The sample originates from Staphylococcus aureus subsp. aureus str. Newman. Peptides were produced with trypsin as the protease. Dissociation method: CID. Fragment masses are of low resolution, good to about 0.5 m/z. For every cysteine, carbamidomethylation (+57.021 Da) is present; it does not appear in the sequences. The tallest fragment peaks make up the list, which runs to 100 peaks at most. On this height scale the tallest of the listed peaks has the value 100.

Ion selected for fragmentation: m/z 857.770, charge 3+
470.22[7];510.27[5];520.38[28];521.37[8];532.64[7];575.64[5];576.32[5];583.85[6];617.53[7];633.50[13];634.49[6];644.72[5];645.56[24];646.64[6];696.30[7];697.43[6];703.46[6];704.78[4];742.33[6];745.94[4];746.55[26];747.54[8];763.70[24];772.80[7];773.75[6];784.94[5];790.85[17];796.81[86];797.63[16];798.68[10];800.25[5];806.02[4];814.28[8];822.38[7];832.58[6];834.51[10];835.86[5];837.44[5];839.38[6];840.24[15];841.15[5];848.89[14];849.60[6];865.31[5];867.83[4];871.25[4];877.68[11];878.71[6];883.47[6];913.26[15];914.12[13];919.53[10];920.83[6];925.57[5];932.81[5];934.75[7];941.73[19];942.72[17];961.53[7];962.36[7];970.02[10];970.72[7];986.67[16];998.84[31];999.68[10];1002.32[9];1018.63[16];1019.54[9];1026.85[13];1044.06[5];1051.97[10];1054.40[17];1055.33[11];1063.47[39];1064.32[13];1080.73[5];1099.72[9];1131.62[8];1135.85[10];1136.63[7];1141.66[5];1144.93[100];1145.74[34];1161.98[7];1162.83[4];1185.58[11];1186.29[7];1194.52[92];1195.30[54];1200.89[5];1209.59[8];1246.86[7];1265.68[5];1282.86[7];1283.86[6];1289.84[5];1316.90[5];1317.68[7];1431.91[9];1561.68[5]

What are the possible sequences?
AIVYENGPHVTTPEWMLLPMHK[Label:13C(6)15N(2)] (near certain, 99%)

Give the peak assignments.
520.38 → y4
521.37 → y4 13C
576.32 → b5
633.50 → y5
634.49 → y5 13C
645.56 → y10^2
746.55 → y6 or y12^2
763.70 → y19^3
796.81 → y20^3
834.51 → y21^3
877.68 → y7
878.71 → y7 13C
913.26 → y15^2
941.73 → y16^2
970.02 → b17^2
998.84 → y17^2
1026.85 → b18^2
1063.47 → y8 or y18^2
1080.73 → b10
1131.62 → b20-18^2
1135.85 → y19-18^2
1144.93 → y19^2
1194.52 → y20^2
1282.86 → b12
1283.86 → b12 13C
1289.84 → y10

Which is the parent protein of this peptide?
Aerobic glycerol-3-phosphate dehydrogenase (glpD, Q99UH2), residues 88 to 109.

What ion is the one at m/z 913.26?
Peak at m/z 913.26, assigned y15^2: the last 15 residues (PHVTTPEWMLLPMHK), charge 2+.

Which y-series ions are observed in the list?
y4, y5, y7, y10, y15, y16, y17, y19, y20 and y21.

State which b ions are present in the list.
b5, b10, b12, b17 and b18.